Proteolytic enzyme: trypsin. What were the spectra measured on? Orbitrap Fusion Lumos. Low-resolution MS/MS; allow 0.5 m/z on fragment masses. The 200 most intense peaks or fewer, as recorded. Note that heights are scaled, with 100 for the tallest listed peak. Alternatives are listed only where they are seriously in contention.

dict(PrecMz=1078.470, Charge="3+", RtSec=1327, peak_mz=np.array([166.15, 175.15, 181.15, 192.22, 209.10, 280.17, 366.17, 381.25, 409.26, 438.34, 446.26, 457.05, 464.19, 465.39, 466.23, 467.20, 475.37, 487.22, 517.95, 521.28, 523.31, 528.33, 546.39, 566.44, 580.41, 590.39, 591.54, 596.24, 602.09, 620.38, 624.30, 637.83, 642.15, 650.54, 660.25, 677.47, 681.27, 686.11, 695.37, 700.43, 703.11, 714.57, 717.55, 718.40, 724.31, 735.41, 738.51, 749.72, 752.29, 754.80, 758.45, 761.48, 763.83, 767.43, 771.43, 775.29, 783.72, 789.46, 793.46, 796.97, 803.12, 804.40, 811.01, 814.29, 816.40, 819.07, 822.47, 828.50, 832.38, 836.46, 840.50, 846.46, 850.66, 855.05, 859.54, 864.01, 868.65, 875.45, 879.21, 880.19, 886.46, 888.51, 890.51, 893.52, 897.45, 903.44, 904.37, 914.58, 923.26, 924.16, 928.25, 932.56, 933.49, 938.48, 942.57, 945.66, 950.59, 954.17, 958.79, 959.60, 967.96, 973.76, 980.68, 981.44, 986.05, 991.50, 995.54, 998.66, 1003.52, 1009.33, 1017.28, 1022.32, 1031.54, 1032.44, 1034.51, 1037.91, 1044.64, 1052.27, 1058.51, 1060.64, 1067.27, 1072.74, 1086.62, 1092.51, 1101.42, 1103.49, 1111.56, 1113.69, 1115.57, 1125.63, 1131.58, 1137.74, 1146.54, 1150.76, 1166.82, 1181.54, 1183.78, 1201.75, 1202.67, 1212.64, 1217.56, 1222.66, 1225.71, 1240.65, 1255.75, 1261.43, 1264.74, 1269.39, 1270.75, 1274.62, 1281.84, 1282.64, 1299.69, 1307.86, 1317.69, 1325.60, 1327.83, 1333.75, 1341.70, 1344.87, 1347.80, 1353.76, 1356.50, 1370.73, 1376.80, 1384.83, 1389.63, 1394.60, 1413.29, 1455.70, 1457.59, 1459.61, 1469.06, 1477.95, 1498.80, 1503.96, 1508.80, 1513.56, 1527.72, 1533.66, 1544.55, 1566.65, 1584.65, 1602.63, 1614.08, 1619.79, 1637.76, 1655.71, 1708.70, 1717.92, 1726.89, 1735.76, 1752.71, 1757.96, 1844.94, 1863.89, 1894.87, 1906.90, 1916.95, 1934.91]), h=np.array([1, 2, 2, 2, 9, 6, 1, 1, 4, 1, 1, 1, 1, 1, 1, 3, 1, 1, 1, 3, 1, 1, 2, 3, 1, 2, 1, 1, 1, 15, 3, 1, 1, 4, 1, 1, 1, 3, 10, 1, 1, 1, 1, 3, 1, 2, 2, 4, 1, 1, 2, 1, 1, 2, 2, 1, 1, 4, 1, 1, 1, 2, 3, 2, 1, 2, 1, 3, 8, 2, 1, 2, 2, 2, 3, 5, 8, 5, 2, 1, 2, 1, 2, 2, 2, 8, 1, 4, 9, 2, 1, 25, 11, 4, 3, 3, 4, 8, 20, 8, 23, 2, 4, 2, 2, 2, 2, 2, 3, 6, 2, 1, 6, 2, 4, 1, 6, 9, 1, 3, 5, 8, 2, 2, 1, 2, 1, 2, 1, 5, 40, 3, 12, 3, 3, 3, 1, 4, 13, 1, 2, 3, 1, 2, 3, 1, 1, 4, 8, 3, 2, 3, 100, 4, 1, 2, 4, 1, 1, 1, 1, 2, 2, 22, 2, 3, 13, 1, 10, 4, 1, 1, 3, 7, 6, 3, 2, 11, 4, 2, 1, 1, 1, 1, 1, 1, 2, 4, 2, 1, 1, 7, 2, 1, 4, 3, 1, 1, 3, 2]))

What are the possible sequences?
AHAEGGGDHAGADAGDSGSDKAPAPTPTDVGSSDR
Certainty: confident, 99%

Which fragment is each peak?
y13 1299.69
y11 1131.58
b21²⁺ 932.56
b22²⁺ 967.96
y14 1370.73
y6 620.38
b16 1389.63
y12 1202.67
b13 1146.54
y9 933.49
y33²⁺ 1513.56
y31²⁺ 1413.29
b8 695.37
b2 209.10
b24²⁺ 1052.27
y19²⁺ 923.26
b10 903.44
b9 832.38
b20²⁺ 868.65
y32²⁺ 1477.95
b20 1735.76
y15 1498.80
b3 280.17
b12 1031.54
y22²⁺ 1044.64
a10 875.45
b4 409.26
y10 1034.51
y19 1844.94
y20²⁺ 980.68
b29²⁺ 1307.86
y26²⁺ 1201.75
y28²⁺ 1327.83
y13-NH3 1282.64
y11²⁺ 566.44
y30²⁺ 1384.83
b19²⁺ 811.01
y5 521.28
b21 1863.89
y24²⁺ 1137.74
y7-NH3 718.40
b15 1274.62
b14 1217.56
a9 804.40
b22 1934.91
b18 1533.66
b12 isotope 1032.44
b10 isotope 904.37

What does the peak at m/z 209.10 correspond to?
What appears at m/z 209.10 is b2, namely the first 2 residues (AH), charge 1+.